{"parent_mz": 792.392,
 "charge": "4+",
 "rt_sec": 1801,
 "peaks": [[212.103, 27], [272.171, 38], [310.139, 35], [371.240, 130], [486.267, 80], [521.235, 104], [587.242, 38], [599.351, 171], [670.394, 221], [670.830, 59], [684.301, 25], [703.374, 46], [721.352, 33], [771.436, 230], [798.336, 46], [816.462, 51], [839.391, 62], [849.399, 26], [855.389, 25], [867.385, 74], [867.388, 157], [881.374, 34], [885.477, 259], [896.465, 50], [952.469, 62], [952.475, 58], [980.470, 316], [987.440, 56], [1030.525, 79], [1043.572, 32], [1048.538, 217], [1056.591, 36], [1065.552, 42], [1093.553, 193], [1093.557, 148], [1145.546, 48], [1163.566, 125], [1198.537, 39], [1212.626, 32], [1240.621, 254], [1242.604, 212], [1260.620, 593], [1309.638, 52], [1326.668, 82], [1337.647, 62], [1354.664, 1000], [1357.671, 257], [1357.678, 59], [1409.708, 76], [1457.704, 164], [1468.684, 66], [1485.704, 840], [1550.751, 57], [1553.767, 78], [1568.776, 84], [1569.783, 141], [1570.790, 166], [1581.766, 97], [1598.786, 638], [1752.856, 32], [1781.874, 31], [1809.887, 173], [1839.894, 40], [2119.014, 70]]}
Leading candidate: WDRGTNHLLFNMLPGGPPDYNTALDVPR, probability 99%
PTMs: none | Formula: C142H212N40O41S | Share of listed intensity explained: 84% | Source protein: Exostosin-2 (EXT2, Q93063) | Organism: Homo sapiens | Precursor neutral mass: 3165.539 Da | Order not shown by the fragments: W1-G4, T5-H7, P14-G15, P27-R28
Ions assigned: 1354.66 [b11], 1485.70 [b12], 1598.79 [b13], 1260.62 [y11], 980.47 [b8], 885.48 [y8], 1240.62 [b10], 771.44 [y7], 670.39 [y6], 1048.54 [y9], 1242.60 [y11-H2O], 1093.55 [b9], 1809.89 [b16], 599.35 [y5], 1570.79 [a13], 1457.70 [a12], 1569.78 [y15 13C], 371.24 [y3], 1163.57 [y10], 521.24 [PGGPPD internal], 1581.77 [b13-NH3], 1568.78 [y15], 1326.67 [y24²⁺], 486.27 [y4], 1030.53 [y9-H2O], 867.39 [b7], 2119.01 [b19], 1468.68 [b12-NH3], 1337.65 [b11-NH3], 839.39 [a7], 1357.68 [y12], 670.83 [y12-NH3²⁺], 952.48 [a8], 1550.75 [y15-H2O], 1065.55 [a9], 272.17 [y2], 587.24 [PPDYN internal], 310.14 [PPD internal], 1212.63 [a10], 1752.86 [b15], 212.10 [PGG internal]

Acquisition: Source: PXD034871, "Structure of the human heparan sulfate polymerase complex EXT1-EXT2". Sample from Homo sapiens. Recorded for this sample: strain: FreeStyle 293-F; material: purified recombinant protein complex (EXT1-EXT2); genotype: co-expression of N-terminally truncated EXT1 and EXT2 (His-tagged, secreted); extract: in-gel trypsin digest. Digestion enzyme: trypsin. Acquisition was done on Q Exactive.